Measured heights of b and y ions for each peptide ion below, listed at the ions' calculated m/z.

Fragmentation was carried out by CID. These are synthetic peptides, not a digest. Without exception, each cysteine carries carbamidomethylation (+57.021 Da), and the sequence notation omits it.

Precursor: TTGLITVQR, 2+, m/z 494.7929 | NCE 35
175.119	183	y1
203.103	211	b2
252.150	2	y4(2+)
260.124	98	b3
303.178	126	y2
308.692	27	y5(2+)
365.235	15	y6(2+)
373.208	406	b4
393.745	77	y7(2+)
402.246	217	y3
444.269	86	y8(2+)
486.292	999	b5
503.294	934	y4
587.340	78	b6
616.378	965	y5
686.408	39	b7
729.462	87	y6
786.483	786	y7
814.467	51	b8
887.531	8	y8

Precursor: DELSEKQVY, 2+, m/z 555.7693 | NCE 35
182.081	257	y1
245.077	106	b2
269.155	1	y4(2+)
281.150	72	y2
333.676	1	y5(2+)
351.669	1	b6(2+)
358.161	62	b3
409.208	21	y3
415.698	46	b7(2+)
433.735	31	y7(2+)
445.193	34	b4
465.232	303	b8(2+)
537.303	79	y4
574.235	22	b5
666.346	54	y5
702.330	29	b6
753.378	170	y6
830.389	231	b7
866.462	106	y7
929.457	999	b8

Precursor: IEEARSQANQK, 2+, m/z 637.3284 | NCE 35
243.134	54	b2
275.171	75	y2
294.659	5	y5(2+)
300.161	5	b5(2+)
338.175	5	y6(2+)
372.177	14	b3
389.214	11	y3
416.225	17	y7(2+)
443.214	5	b4
443.225	5	b8(2+)
451.744	18	y8(2+)
460.251	12	y4
500.246	66	b9(2+)
516.265	262	y9(2+)
564.276	51	b10(2+)
580.786	177	y10(2+)
588.310	51	y5
686.347	36	b6
814.405	14	b7
831.443	6	y7
885.442	97	b8
999.485	77	b9
1031.523	999	y9
1127.544	150	b10
1160.565	11	y10

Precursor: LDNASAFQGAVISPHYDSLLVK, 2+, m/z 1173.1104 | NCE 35
343.161	3	b3
359.265	17	y3
414.198	14	b4
472.349	11	y4
501.230	17	b5
559.381	87	y5
572.267	26	b6
636.353	3	y11(2+)
674.408	45	y6
719.336	41	b7
721.406	4	y13(2+)
749.917	12	y14(2+)
836.410	4	b16(2+)
837.472	81	y7
847.394	72	b8
887.480	69	y16(2+)
904.416	34	b9
922.999	51	y17(2+)
937.439	25	b18(2+)
966.515	92	y18(2+)
974.531	113	y8
975.453	140	b10
993.981	31	b19(2+)
1002.033	54	y19(2+)
1050.523	64	b20(2+)
1059.055	303	y20(2+)
1071.583	756	y9
1074.521	192	b11
1100.058	120	b21(2+)
1116.568	44	y21(2+)
1158.615	999	y10
1187.605	97	b12
1271.699	696	y11
1274.638	93	b13
1370.768	429	y12
1371.690	143	b14
1441.805	118	y13
1498.826	502	y14
1508.749	52	b15
1626.885	111	y15
1671.812	57	b16
1773.953	115	y16
1786.839	130	b17
1844.990	44	y17
1873.871	22	b18
1932.023	12	y18
1986.956	43	b19

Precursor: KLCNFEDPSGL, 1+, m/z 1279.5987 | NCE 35
373.208	5	y4
402.217	6	b3
488.235	11	y5
516.260	8	b4
617.278	4	y6
663.328	24	b5
764.346	13	y7
792.371	71	b6
878.389	9	y8
907.398	999	b7
1004.451	7	b8
1038.420	16	y9
1091.483	55	b9
1148.504	43	b10
1151.504	13	y10

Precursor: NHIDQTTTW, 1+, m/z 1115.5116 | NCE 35
365.193	140	b3
480.220	207	b4
508.240	19	y4
608.279	305	b5
636.299	25	y5
709.326	462	b6
751.326	48	y6
810.374	406	b7
864.410	65	y7
911.422	999	b8
1001.469	212	y8

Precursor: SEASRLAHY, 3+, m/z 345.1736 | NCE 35
160.074	1	y2(2+)
182.081	16	y1
195.592	1	y3(2+)
217.082	144	b2
252.134	1	y4(2+)
266.130	2	b5(2+)
288.119	6	b3
319.140	26	y2
322.672	5	b6(2+)
330.185	6	y5(2+)
358.190	1	b7(2+)
373.701	31	y6(2+)
375.151	1	b4
390.177	3	y3
409.219	999	y7(2+)
426.720	33	b8(2+)
473.741	53	y8(2+)
503.261	3	y4
531.252	1	b5
644.336	1	b6
659.362	1	y5
715.373	1	b7
746.394	1	y6

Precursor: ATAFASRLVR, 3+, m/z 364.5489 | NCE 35
173.092	88	b2
175.119	1	y1
194.139	1	y3(2+)
244.129	3	b3
272.190	1	y4(2+)
274.187	2	y2
315.706	14	y5(2+)
351.224	48	y6(2+)
353.188	13	b7(2+)
387.271	6	y3
391.198	4	b4
409.730	2	b8(2+)
424.759	157	y7(2+)
460.277	999	y8(2+)
462.235	4	b5
510.801	83	y9(2+)
543.373	1	y4
549.267	1	b6
630.405	1	y5
705.368	1	b7
818.452	1	b8

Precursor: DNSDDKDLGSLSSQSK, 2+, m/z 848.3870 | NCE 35
317.109	9	b3
362.203	20	y3
397.206	14	y8(2+)
432.136	37	b4
449.235	85	y4
452.188	8	b8(2+)
480.699	4	b9(2+)
511.262	12	y10(2+)
524.215	6	b10(2+)
536.267	199	y5
547.163	59	b5
575.309	86	y11(2+)
580.757	13	b11(2+)
624.273	56	b12(2+)
632.823	210	y12(2+)
649.352	95	y6
675.258	103	b6
690.336	89	y13(2+)
731.818	40	b14(2+)
733.852	177	y14(2+)
736.384	121	y7
775.334	63	b15(2+)
790.285	210	b7
790.874	999	y15(2+)
793.405	553	y8
903.369	162	b8
906.489	422	y9
960.391	43	b9
1021.516	401	y10
1047.422	45	b10
1149.611	200	y11
1160.507	91	b11
1247.539	46	b12
1264.638	135	y12
1334.571	18	b13
1379.665	22	y13
1462.629	47	b14
1466.697	10	y14
1549.661	71	b15

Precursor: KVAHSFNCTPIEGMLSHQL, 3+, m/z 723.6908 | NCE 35
218.637	1	b4(2+)
228.171	2	b2
260.160	5	y2
262.153	6	b5(2+)
299.171	7	y5(2+)
299.208	7	b3
364.692	2	y6(2+)
392.709	6	b7(2+)
393.202	6	y7(2+)
397.219	40	y3
436.267	10	b4
457.724	6	y8(2+)
472.724	12	b8(2+)
484.251	43	y4
514.266	34	y9(2+)
523.248	129	b9(2+)
523.299	129	b5
562.792	118	y10(2+)
571.774	17	b10(2+)
597.336	39	y5
613.316	18	y11(2+)
628.316	99	b11(2+)
670.367	16	b6
692.838	239	b12(2+)
693.331	262	y12(2+)
728.376	14	y6
750.353	10	y13(2+)
784.410	11	b7
785.397	129	y7
823.887	10	y14(2+)
867.403	24	y15(2+)
886.927	19	b16(2+)
914.440	57	y8
935.932	81	y16(2+)
944.441	25	b8
955.456	221	b17(2+)
971.451	19	y17(2+)
1020.985	999	y18(2+)
1027.524	31	y9
1045.488	58	b9
1124.577	76	y10
1142.541	1	b10
1225.625	5	y11
1255.625	3	b11
1384.668	1	b12
1385.655	1	y12
1441.689	1	b13
1499.698	1	y13
1646.766	1	y14

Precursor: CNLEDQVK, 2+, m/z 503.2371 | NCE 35
147.113	112	y1
245.137	3	y4(2+)
246.181	95	y2
275.081	631	b2
366.200	64	y6(2+)
374.240	251	y3
388.165	450	b3
423.222	136	y7(2+)
489.267	585	y4
517.208	108	b4
618.309	943	y5
632.234	217	b5
731.393	999	y6
760.293	41	b6
845.436	92	y7
859.361	208	b7

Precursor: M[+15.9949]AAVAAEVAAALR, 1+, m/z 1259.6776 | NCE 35
359.240	15	y3
430.277	31	y4
460.222	24	b5
501.314	92	y5
531.260	46	b6
600.383	999	y6
660.302	93	b7
729.425	84	y7
759.371	123	b8
800.462	62	y8
830.408	180	b9
871.500	188	y9
901.445	268	b10
970.568	65	y10
972.482	494	b11
1041.605	330	y11
1085.566	227	b12
1112.642	397	y12

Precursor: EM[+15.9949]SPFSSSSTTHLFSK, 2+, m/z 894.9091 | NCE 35
277.085	1	b2
364.117	10	b3
381.213	36	y3
460.745	5	y8(2+)
461.170	2	b4
494.297	29	y4
504.261	12	y9(2+)
547.777	10	y10(2+)
591.293	8	y11(2+)
608.238	5	b5
631.356	184	y5
648.264	2	b12(2+)
664.828	7	y12(2+)
695.271	241	b6
704.806	16	b13(2+)
713.354	89	y13(2+)
732.404	22	y6
756.870	89	y14(2+)
778.340	9	b14(2+)
782.303	9	b7
830.388	55	y15(2+)
833.452	48	y7
869.335	8	b8
920.484	49	y8
956.367	3	b9
1007.516	72	y9
1057.414	4	b10
1094.548	999	y10
1158.462	6	b11
1181.580	66	y11
1295.521	16	b12
1328.648	14	y12
1408.605	27	b13
1425.701	78	y13
1512.733	20	y14
1555.673	34	b14
1642.705	3	b15
1659.768	1	y15